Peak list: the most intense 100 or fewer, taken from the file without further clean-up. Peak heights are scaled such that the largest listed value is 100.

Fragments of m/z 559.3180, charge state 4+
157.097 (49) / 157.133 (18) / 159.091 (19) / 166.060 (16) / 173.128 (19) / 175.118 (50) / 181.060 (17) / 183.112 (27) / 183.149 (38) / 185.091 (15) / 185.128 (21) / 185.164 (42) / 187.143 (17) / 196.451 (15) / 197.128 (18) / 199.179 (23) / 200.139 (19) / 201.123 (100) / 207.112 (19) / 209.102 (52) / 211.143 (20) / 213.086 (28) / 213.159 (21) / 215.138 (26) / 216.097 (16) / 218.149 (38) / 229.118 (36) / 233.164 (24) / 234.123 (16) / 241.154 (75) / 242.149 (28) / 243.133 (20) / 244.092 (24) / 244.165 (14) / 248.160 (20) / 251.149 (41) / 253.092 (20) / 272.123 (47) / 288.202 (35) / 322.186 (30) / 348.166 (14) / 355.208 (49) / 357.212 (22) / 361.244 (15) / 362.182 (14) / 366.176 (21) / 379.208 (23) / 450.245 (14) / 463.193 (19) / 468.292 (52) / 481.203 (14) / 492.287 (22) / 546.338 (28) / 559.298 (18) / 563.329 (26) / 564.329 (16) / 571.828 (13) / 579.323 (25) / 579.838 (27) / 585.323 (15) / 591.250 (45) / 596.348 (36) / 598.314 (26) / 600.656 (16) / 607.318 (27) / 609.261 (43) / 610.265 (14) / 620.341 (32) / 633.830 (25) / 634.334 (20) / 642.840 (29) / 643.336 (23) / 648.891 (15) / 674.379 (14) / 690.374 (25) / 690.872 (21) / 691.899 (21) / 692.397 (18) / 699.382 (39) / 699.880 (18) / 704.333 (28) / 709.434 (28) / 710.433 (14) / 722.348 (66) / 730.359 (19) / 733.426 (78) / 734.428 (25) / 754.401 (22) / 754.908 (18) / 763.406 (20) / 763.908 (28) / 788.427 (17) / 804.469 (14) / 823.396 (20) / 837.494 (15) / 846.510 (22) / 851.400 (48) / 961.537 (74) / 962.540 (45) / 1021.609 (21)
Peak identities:
mz,ion
200.139,y2-H2O
201.123,a2
218.149,y2
229.118,b2
322.186,internal LHA
348.166,b3-H2O
355.208,y3
366.176,b3
379.208,internal QLH
450.245,internal QLHA
463.193,b4-H2O
468.292,y4
481.203,b4
579.323,y5-NH3
579.838,y10 2+
591.250,b5-H2O
596.348,y5
598.314,b10-H2O 2+
607.318,b10 2+
609.261,b5
610.265,b5 M+1
633.830,b11-H2O 2+
634.334,b11-H2O 2+ M+1
642.840,b11 2+
643.336,b11 2+ M+1
690.374,b12-H2O 2+
690.872,b12-H2O 2+ M+1
691.899,y12-NH3 2+
692.397,y12-NH3 2+ M+1
699.382,b12 2+
699.880,b12 2+ M+1
704.333,b6-H2O
709.434,y6
710.433,y6 M+1
722.348,b6
754.401,b13-H2O 2+
754.908,b13-H2O 2+ M+1
763.406,b13 2+
763.908,b13 2+ M+1
837.494,y7
1021.609,y9
Potential peptides:
#1 EVHDQLLQLHALQLQLHAK: 0.99
Chemical formula: C100H164N30O28; Calculated mass: 2233.2331 Da; Precursor error: +4.4 ppm; Intensity explained: 43%; Cleavages seen: 14 of 18; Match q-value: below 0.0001; Protein match: Golgi-associated PDZ and coiled-coil motif-containing protein (GOPC, A0A671V0J4); Protein positions: 110-128; Stretches of unproven order: E1-V2, L7-L9, A18-K19

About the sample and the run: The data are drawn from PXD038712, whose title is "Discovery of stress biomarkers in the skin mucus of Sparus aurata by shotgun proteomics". Organism: Sparus aurata. Conditions of this sample: material: skin mucus; treatment: hypoxia. Proteins were subjected to digestion with trypsin. Data acquired on Q Exactive.